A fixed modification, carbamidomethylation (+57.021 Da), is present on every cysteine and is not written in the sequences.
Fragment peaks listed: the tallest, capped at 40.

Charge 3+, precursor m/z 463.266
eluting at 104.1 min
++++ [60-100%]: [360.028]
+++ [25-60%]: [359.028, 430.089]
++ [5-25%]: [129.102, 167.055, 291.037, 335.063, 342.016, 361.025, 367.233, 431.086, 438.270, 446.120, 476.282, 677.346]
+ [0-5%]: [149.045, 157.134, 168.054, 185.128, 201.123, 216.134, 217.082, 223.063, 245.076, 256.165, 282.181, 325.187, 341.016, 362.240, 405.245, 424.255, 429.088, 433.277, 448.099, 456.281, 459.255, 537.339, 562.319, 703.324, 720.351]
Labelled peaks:
- y3+ +SKK, 362.240
- y4+ +A, 433.277
- y5+ +E, 562.319
- y6+ +D, 677.346
- b4+, 456.281
- y1-H2O+, 129.102
- b3-H2O+, 325.187
- b4-H2O+, 438.270
Possible sequences:
1. [Carbamyl]-VSILAAIDEASKK (unlikely)
Observed mass: 1386.776 Da

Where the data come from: Species of origin: Homo sapiens. LX-2 cells or lysates labeled with DP-PT probe (±DP competitor), UV 365 nm crosslinking, click chemistry with biotin-PEG4-azide, streptavidin pull-down, SDS-PAGE, in-gel digestion, nanoLC-MS/MS on Q Exactive Plus. Recorded for this sample: strain: LX-2; material: hepatic stellate cells (live-cell labeling); comparison: 10 µM DP-PT probe versus no-probe control. Protease: trypsin. Fragmentation = HCD.